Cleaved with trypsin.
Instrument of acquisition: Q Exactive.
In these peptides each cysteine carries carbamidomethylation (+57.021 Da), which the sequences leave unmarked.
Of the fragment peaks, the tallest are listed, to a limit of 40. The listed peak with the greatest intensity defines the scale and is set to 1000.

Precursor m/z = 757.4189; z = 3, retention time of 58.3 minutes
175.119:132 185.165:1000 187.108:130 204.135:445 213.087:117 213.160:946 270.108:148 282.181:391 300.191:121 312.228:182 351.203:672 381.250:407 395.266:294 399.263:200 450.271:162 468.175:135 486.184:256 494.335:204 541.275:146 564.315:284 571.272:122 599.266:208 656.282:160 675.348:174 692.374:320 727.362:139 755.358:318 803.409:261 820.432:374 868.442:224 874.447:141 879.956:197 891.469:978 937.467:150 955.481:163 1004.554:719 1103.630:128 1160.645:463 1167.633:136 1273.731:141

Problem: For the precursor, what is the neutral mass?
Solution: Evaluating 3 × (m/z − 1.00728) gives 2269.235 Da.

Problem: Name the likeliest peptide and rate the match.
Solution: VIVSLPDGSELGVIAQQNVFGK
Chance of being right: 99%

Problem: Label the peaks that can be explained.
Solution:
| m/z | ion |
|---|---|
| 185.165 | a2 |
| 187.108 | y2-NH3 |
| 204.135 | y2 |
| 213.087 | internal-PD |
| 213.160 | b2 |
| 270.108 | internal-PDG |
| 282.181 | internal-IVS-H2O |
| 300.191 | internal-IVS |
| 312.228 | b3 |
| 351.203 | y3 |
| 381.250 | b4-H2O |
| 399.263 | b4 |
| 450.271 | y4 |
| 486.184 | internal-PDGSE |
| 494.335 | b5-H2O |
| 564.315 | y5 |
| 599.266 | internal-PDGSEL |
| 675.348 | y6-NH3 |
| 692.374 | y6 |
| 803.409 | y7-NH3 |
| 820.432 | y7 |
| 874.447 | y8-NH3 |
| 879.956 | y17^2 |
| 891.469 | y8 |
| 1004.554 | y9 |
| 1103.630 | y10 |
| 1160.645 | y11 |
| 1167.633 | b12 |
| 1273.731 | y12 |

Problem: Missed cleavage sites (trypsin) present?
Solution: None.

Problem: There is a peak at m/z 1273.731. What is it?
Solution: Identity of m/z 1273.731: y12 - the last 12 residues (LGVIAQQNVFGK), charge 1+.